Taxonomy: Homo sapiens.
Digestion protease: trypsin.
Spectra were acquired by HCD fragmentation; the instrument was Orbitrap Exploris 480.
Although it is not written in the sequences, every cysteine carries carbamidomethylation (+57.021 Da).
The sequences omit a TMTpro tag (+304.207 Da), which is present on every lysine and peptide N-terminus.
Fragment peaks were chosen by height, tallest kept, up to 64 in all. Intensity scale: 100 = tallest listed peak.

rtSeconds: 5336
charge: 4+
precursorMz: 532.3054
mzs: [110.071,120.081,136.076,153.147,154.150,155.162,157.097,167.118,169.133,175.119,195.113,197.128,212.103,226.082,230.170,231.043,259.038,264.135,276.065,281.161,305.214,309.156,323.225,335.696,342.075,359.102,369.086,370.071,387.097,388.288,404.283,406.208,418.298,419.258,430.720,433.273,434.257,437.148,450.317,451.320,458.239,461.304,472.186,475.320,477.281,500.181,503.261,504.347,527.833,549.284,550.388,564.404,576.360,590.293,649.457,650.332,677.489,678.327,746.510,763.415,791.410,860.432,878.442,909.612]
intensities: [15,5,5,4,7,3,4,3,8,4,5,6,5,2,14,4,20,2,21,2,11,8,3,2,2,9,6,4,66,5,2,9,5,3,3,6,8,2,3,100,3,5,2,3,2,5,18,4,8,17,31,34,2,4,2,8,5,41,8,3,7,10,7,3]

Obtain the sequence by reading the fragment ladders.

Since the precursor at m/z 532.3054 has charge 4+, its neutral mass is 2125.192 Da.

With water plus a proton (19.018) as the starting point, the y ladder from the C-terminus reads:
y1 451.320: +432.302 = K(+304.21)
y2 550.388: +99.068 = V
y3 649.457: +99.069 = V
y4 746.510: +97.053 = P
MH+ exceeds the last y ion by 1379.69, corresponding to an unassigned stretch

b series, read from the N-terminus, starting from a proton (1.007):
b1 434.257: +433.250 = E with the terminal +304.21
b2 549.284: +115.027 = D
b3 678.327: +129.043 = E
b4 791.410: +113.083 = L/I
b5 878.442: +87.032 = S

Between the cleavages of b 878.442 and y 746.510, by the precursor mass: 502.26 = an unassigned stretch

What the steps support is EDELS<gap 502.26>PVVK; they leave the rest open. Read L as L or I.

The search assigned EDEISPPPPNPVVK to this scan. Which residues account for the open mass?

PPPPN weighs 502.254, for the gap of 502.26.
Peptide mass: 2125.192 Da (calculated).

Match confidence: very strong, 99%
Fragment matches: y1 at 451.32, y2 at 550.39, y3 at 649.46, y4 at 746.51, y7^2+ at 527.83, y8^2+ at 576.36, b1 at 434.26, b2 at 549.28, b3 at 678.33, b4 at 791.41, b5 at 878.44, b5-18 at 860.43, a3 at 650.33, a4 at 763.42, internal PPN at 309.16, internal PPPN at 406.21, internal PPPPN at 503.26, intact tag at 305.21